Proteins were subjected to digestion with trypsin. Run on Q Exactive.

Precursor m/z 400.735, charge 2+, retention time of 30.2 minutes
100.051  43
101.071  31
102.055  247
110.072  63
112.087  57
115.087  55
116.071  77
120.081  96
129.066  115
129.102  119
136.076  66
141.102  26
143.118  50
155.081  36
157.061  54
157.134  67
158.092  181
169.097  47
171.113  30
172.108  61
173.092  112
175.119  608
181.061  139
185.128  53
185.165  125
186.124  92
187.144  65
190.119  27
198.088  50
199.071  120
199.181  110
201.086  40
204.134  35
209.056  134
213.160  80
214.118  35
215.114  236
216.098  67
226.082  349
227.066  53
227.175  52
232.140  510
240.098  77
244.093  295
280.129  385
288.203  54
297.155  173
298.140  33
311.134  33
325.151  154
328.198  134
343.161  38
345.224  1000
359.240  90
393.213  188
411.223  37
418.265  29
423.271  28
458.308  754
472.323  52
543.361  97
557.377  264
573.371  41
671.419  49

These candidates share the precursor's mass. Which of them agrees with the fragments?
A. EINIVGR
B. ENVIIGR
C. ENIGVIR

ENVIIGR, candidate B. b and y ions that find a matching peak: 3 for A, 8 for B and 5 for C.

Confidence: 99%
Marked peaks: 102.055 (a1); 112.087 (Imm-R-NH3); 143.118 (int IG-CO); 158.092 (y1-NH3); 171.113 (int IG); 175.119 (y1); 185.165 (int VI-CO); 186.124 (int NV-CO); 199.181 (int II-CO); 213.160 (int VI); 214.118 (int NV); 215.114 (y2-NH3); 216.098 (a2); 226.082 (b2-H2O); 227.066 (b2-NH3); 227.175 (int II); 232.140 (y2); 244.093 (b2); 325.151 (b3-H2O); 328.198 (y3-NH3); 343.161 (b3); 345.224 (y3); 458.308 (y4); 557.377 (y5); 671.419 (y6)